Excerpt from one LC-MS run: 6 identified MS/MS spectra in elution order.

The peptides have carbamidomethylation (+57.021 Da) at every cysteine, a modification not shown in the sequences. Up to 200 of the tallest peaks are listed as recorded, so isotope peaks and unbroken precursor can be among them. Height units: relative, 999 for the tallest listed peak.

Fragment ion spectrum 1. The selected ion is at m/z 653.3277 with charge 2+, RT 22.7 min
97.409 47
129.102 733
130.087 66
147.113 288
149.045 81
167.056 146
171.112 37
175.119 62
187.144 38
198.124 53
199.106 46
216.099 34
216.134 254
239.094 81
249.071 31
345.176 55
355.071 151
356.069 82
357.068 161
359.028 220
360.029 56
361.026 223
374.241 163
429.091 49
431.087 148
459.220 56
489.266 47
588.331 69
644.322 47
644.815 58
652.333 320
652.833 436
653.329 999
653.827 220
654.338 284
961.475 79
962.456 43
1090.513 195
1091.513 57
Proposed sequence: SKENCVVDNIK
Posterior probability: 99%
Formula: C53H92N16O20S | Matched intensity: 56% | Bond coverage: 7 of 10
Marked peaks: 653.329 -> precursor 2+, 129.102 -> y1-H2O, 147.113 -> y1, 216.134 -> b2, 653.827 -> precursor 2+ M+1, 1090.513 -> y9, 374.241 -> y3, 961.475 -> y8, 588.331 -> y5, 130.087 -> y1-NH3, 644.815 -> precursor-NH3 2+, 1091.513 -> y9 M+1, 459.220 -> b4, 345.176 -> b3, 198.124 -> b2-H2O, 644.322 -> precursor-H2O 2+, 489.266 -> y4, 199.106 -> b2-NH3

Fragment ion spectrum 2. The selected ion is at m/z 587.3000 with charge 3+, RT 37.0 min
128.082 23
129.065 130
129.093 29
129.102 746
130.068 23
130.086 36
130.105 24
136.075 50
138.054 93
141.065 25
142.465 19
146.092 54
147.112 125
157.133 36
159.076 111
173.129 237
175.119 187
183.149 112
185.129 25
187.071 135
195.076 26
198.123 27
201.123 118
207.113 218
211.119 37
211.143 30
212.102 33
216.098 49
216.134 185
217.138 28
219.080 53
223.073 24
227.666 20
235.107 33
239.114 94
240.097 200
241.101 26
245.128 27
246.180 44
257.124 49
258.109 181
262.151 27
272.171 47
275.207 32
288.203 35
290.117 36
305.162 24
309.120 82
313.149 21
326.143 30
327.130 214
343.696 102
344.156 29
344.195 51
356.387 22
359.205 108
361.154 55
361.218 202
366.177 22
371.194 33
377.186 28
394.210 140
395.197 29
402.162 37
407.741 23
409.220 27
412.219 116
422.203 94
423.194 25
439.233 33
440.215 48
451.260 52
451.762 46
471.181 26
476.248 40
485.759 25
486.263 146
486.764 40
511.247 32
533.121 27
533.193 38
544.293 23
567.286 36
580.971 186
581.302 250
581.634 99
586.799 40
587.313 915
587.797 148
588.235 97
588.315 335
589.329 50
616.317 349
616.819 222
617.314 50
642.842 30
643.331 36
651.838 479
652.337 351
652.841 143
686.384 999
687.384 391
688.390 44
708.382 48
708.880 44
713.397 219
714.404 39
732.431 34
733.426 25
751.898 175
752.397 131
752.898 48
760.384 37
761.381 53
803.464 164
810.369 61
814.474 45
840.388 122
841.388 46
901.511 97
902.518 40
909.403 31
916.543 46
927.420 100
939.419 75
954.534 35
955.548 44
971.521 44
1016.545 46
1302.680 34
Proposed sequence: QQSIAGSADSKPIDVSR selected as M+1
Posterior probability: 90%
Formula: C72H123N23O28 | Matched intensity: 57% | Bond coverage: 14 of 16
Marked peaks: 686.384 -> y6, 651.838 -> y13 2+, 687.384 -> y6 M+1, 652.337 -> y13 2+ M+1, 616.317 -> y12 2+, 581.302 -> precursor-NH3 3+, 173.129 -> internal-SI-CO, 616.819 -> y12 2+ M+1, 327.130 -> b3-NH3, 361.218 -> y3, 240.097 -> b2-NH3, 175.119 -> y1, 580.971 -> precursor-H2O 3+, 216.134 -> internal-SK, 751.898 -> y15 2+, 652.841 -> y13 2+ M+2, 187.071 -> internal-AD, 752.397 -> y15 2+ M+1, 129.065 -> internal-AG, 840.388 -> b9-H2O, 201.123 -> internal-SI, 183.149 -> internal-PI-CO, 159.076 -> internal-SA, 343.696 -> y6 2+, 927.420 -> b10-H2O, 581.634 -> precursor-NH3 3+ M+1, 901.511 -> y8, 239.114 -> b2-H2O, 451.260 -> y8 2+, 344.195 -> y6 2+ M+1, 589.329 -> y5, 216.098 -> internal-QS, 257.124 -> b2, 752.898 -> y15 2+ M+2, 440.215 -> b4-NH3, 708.382 -> y14 2+, 1016.545 -> y9, 451.762 -> y8 2+ M+1, 841.388 -> b9-H2O M+1, 814.474 -> y7, 688.390 -> y6 M+2, 708.880 -> y14 2+ M+1, 476.248 -> y4, 902.518 -> y8 M+1, 157.133 -> internal-IA-CO, 643.331 -> y13-NH3 2+, 567.286 -> b6-H2O, 1302.680 -> y13, 439.233 -> b4-H2O, 511.247 -> b5-NH3, 326.143 -> b3-H2O, 211.143 -> internal-PI, 642.842 -> y13-H2O 2+, 344.156 -> b3, 217.138 -> internal-SK M+1, 198.123 -> internal-SK-H2O, 262.151 -> y2, 245.128 -> y2-NH3, 241.101 -> b2-NH3 M+1, 185.129 -> internal-IA, 141.065 -> internal-SA-H2O, 544.293 -> y10 2+, 130.068 -> internal-AG M+1, 407.741 -> y7 2+

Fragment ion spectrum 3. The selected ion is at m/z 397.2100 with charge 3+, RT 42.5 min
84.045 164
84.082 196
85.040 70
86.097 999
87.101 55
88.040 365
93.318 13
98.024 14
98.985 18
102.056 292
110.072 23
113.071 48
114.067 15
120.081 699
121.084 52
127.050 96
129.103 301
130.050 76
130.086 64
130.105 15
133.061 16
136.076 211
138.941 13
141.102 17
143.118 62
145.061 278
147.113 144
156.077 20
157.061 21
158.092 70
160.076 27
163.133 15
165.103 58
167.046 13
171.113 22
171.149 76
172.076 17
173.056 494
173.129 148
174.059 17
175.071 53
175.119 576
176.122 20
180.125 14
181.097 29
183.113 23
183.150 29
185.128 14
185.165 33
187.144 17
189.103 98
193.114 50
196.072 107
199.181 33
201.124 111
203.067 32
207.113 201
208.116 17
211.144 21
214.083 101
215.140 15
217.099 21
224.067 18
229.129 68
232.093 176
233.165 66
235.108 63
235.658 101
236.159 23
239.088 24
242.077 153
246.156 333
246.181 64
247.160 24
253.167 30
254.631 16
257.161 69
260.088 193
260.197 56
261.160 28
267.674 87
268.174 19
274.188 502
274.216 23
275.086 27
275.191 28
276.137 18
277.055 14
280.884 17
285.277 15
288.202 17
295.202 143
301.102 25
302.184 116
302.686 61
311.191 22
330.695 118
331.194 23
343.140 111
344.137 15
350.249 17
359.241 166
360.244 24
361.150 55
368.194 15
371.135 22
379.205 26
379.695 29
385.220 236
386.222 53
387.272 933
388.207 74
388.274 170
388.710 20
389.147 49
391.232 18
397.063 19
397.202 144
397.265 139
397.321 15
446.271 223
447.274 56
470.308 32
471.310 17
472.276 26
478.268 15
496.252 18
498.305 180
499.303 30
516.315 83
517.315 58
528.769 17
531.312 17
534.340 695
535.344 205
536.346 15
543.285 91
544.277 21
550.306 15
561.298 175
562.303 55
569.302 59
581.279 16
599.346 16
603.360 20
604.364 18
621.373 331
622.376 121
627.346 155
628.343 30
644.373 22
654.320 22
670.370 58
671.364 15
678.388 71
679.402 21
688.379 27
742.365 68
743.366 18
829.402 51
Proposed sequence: [Acetyl]-DKEPGSFIVR
Posterior probability: 98%
Formula: C53H84N14O17 | Matched intensity: 52% | Bond coverage: 6 of 9
Marked peaks: 86.097 -> L/I immonium, 387.272 -> y3, 120.081 -> F immonium, 534.340 -> y4, 175.119 -> y1, 274.188 -> y2, 88.040 -> D immonium, 621.373 -> y5, 102.056 -> E immonium, 145.061 -> internal-GS, 535.344 -> y4 M+1, 207.113 -> internal-SF-CO, 84.082 -> K-NH3 immonium, 388.274 -> y3 M+1, 84.045 -> E-H2O immonium, 622.376 -> y5 M+1, 330.695 -> y6-H2O 2+, 302.184 -> y5-H2O 2+, 127.050 -> internal-GS-H2O, 267.674 -> y4 2+, 130.050 -> a1, 678.388 -> y6, 158.092 -> y1-NH3, 257.161 -> y2-NH3, 233.165 -> internal-FI-CO, 235.108 -> internal-SF, 302.686 -> y5-H2O 2+ M+1, 87.101 -> L/I immonium M+1, 121.084 -> F immonium M+1, 261.160 -> internal-FI, 275.191 -> y2 M+1, 331.194 -> y6-H2O 2+ M+1, 311.191 -> y5 2+, 217.099 -> internal-SF-H2O, 176.122 -> y1 M+1, 603.360 -> y5-H2O, 268.174 -> y4 2+ M+1, 208.116 -> internal-SF-CO M+1, 536.346 -> y4 M+2

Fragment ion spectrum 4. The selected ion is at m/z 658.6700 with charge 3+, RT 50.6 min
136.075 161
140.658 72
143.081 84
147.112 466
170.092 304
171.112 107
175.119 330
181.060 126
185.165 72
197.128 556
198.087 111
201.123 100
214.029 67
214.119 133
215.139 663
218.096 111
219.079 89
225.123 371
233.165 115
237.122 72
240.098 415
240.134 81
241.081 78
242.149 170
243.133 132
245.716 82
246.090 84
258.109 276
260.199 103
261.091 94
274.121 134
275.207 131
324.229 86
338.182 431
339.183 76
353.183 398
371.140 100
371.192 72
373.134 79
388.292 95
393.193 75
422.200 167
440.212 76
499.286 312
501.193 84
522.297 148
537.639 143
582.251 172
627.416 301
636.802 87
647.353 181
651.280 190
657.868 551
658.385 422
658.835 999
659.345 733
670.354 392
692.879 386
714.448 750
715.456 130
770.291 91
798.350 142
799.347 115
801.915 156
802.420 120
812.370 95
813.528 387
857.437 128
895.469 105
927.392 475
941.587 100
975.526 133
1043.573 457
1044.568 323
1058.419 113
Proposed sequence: ELQSMADQEQVSPAAIKK selected as M+1
Posterior probability: 90%
Formula: C83H141N23O30S | Matched intensity: 31% | Bond coverage: 10 of 17
Marked peaks: 714.448 -> y7, 215.139 -> a2, 147.112 -> y1, 353.183 -> b3-H2O, 813.528 -> y8, 692.879 -> y13 2+, 225.123 -> b2-H2O, 627.416 -> y6, 801.915 -> y15 2+, 243.133 -> b2, 275.207 -> y2, 715.456 -> y7 M+1, 857.437 -> y16-NH3 2+, 802.420 -> y15 2+ M+1, 941.587 -> y9, 388.292 -> y3, 501.193 -> internal-DQEQ, 240.134 -> internal-PAA, 373.134 -> internal-DQE, 440.212 -> b4-H2O, 371.192 -> b3

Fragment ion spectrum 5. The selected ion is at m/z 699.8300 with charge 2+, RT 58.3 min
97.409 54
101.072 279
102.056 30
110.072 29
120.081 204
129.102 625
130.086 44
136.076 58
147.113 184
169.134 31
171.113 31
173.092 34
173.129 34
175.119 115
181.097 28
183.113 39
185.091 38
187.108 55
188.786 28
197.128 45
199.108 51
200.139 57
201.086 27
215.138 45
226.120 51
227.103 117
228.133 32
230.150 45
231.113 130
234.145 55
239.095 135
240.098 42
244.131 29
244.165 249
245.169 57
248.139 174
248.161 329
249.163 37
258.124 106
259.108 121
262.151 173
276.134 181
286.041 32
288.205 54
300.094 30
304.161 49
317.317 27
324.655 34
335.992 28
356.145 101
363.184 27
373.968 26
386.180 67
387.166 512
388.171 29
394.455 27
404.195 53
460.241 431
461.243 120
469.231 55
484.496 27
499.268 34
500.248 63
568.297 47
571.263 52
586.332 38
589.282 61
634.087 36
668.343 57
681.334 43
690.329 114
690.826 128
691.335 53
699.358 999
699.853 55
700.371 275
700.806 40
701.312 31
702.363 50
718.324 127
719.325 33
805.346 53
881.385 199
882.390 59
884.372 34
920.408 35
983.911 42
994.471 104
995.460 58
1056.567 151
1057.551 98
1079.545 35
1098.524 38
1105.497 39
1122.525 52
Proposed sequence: QFQLYEEPDTK selected as M+1
Posterior probability: 90%
Formula: C63H92N14O22 | Matched intensity: 54% | Bond coverage: 9 of 10
Marked peaks: 129.102 -> y1-H2O, 387.166 -> b3-NH3, 460.241 -> y4, 248.161 -> y2, 101.072 -> a1, 120.081 -> F immonium, 881.385 -> y7, 147.113 -> y1, 276.134 -> b2, 248.139 -> a2, 690.826 -> precursor-NH3 2+, 718.324 -> y6, 259.108 -> b2-NH3, 461.243 -> y4 M+1, 227.103 -> internal-EP, 690.329 -> precursor-H2O 2+, 258.124 -> b2-H2O, 994.471 -> y8, 356.145 -> internal-EEP, 386.180 -> b3-H2O, 500.248 -> b4-NH3, 589.282 -> y5, 882.390 -> y7 M+1, 136.076 -> Y immonium, 404.195 -> b3, 571.263 -> y5-H2O, 1122.525 -> y9, 199.108 -> internal-EP-CO, 230.150 -> y2-H2O, 130.086 -> y1-NH3, 1105.497 -> y9-NH3, 249.163 -> y2 M+1, 920.408 -> b7-H2O, 499.268 -> b4-H2O, 719.325 -> y6 M+1, 102.056 -> E immonium, 388.171 -> b3-NH3 M+1, 363.184 -> y3

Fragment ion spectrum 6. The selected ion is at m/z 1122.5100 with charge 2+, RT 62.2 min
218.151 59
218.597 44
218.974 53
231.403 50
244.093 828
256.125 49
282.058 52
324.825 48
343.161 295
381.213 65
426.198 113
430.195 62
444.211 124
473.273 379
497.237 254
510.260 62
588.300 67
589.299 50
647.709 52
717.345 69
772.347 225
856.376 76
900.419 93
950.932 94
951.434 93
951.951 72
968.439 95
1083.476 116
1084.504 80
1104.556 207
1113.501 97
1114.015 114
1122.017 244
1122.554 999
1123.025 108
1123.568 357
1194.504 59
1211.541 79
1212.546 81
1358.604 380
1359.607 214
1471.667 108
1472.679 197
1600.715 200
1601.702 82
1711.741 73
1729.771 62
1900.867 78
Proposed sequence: DQVTAQEIFQDNHEDGPTAK selected as M+1
Posterior probability: 90%
Formula: C94H143N27O37 | Matched intensity: 66% | Bond coverage: 13 of 19
Marked peaks: 244.093 -> b2, 1358.604 -> y12, 473.273 -> y5, 343.161 -> b3, 497.237 -> b5-H2O, 1122.017 -> precursor 2+, 772.347 -> b7, 1359.607 -> y12 M+1, 1600.715 -> y14, 1472.679 -> y13 M+1, 444.211 -> b4, 1083.476 -> y10, 426.198 -> b4-H2O, 1471.667 -> y13, 1113.501 -> precursor-NH3 2+, 968.439 -> y9, 950.932 -> y17 2+, 951.434 -> y17 2+ M+1, 900.419 -> y16 2+, 1212.546 -> y11 M+1, 1211.541 -> y11, 1900.867 -> y17, 856.376 -> y15-NH3 2+, 1711.741 -> y15-NH3, 717.345 -> y7, 588.300 -> y6, 430.195 -> internal-TAQE, 1194.504 -> y11-NH3, 218.151 -> y2, 589.299 -> y6 M+1

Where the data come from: In terms of species, the sample is from Homo sapiens. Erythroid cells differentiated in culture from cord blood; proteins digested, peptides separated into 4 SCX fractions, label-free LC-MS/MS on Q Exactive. Sample conditions: material: erythroid cells differentiated from umbilical cord blood; fraction: SCX fraction 3; method: label-free, Q Exactive. The protein sample was treated with trypsin for digestion. The peptide ions were fragmented by HCD.